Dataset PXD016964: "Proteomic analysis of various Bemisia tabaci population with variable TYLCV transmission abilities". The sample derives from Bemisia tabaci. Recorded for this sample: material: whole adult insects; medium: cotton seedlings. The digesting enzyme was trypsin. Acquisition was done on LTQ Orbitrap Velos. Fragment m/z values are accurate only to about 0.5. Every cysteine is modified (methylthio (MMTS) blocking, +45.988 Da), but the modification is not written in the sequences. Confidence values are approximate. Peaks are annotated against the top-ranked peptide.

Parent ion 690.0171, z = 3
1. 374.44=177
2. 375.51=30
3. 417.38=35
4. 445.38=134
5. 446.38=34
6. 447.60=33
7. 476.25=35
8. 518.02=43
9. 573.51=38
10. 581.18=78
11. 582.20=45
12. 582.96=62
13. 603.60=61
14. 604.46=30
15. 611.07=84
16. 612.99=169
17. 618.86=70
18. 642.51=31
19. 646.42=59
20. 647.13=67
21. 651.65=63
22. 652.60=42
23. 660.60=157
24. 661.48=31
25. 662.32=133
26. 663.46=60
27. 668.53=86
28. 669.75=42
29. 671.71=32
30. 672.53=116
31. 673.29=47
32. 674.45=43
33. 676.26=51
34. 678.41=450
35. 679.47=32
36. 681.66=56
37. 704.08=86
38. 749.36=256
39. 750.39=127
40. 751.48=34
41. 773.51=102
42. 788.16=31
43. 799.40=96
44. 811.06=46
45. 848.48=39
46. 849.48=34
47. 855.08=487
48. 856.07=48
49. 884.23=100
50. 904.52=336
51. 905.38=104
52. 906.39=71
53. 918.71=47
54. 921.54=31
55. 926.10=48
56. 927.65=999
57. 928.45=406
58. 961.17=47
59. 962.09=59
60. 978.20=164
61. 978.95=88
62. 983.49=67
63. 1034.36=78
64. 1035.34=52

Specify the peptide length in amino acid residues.
A total of 19 residues.

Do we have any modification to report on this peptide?
No, there is none to report.

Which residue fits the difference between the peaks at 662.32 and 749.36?
The difference is 87.04, which corresponds to serine (S), residue mass 87.03.

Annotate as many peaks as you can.
- y4, 476.25
- y5 +W, 662.32
- y6 +S, 749.36
- y7 +V, 848.48
- y15 2+, 855.08
- y16 2+ +G, 884.23
- y17 2+ +S, 927.65
- y18 2+ +T, 978.20
- b9, 921.54
- b12 2+ +LEG, 611.07
- b13 2+ +V, 660.60
- b14 2+ +S, 704.08
- b17 2+ +WEE, 926.10
- y5 isotope, 663.46
- y6 isotope, 750.39

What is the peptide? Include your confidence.
ITSGPQSHILEGVSWEEAK 99%

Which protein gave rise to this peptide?
Class II aldolase/adducin N-terminal domain-containing protein (BEMITA_LOCUS12856, A0A9P0F8T5), residues 490 to 508.

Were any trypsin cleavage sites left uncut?
Missed cleavages: none.